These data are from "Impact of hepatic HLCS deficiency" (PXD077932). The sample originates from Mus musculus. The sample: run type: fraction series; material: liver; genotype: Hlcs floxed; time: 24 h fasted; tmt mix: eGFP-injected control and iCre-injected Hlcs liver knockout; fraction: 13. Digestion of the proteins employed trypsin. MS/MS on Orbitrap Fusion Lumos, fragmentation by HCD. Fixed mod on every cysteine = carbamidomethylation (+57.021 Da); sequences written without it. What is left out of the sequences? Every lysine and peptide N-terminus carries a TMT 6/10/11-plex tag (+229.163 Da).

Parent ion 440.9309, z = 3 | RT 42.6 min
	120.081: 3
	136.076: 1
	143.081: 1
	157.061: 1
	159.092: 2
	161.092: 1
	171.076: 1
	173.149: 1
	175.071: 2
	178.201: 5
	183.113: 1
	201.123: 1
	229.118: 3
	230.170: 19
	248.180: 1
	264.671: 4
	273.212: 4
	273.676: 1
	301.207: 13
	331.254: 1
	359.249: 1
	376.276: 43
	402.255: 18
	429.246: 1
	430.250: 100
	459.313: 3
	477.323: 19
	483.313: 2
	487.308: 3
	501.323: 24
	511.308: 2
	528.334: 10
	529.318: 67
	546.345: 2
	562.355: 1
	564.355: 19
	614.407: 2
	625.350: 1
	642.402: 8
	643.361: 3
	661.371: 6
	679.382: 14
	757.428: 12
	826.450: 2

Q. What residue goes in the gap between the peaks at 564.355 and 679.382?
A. The spacing of 115.027 matches aspartate (D), whose residue mass is 115.027.

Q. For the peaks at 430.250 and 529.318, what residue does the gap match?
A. Observed difference: 99.068. Matching residue: valine (V). Residue mass: 99.068.

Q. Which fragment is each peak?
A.
376.276: y1
477.323: y2
564.355: y3
679.382: y4
301.207: b1
430.250: b2
529.318: b3
642.402: b4
757.428: b5
359.249: y1-17
459.313: y2-18
546.345: y3-18
273.676: y3-18(2+)
661.371: y4-18
511.308: b3-18
826.450: b6-18
273.212: a1
402.255: a2
501.323: a3
614.407: a4
201.123: EV-28 internal
229.118: EV internal
230.170: intact tag

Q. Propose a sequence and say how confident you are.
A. {"AEVLDSTK": "99%"}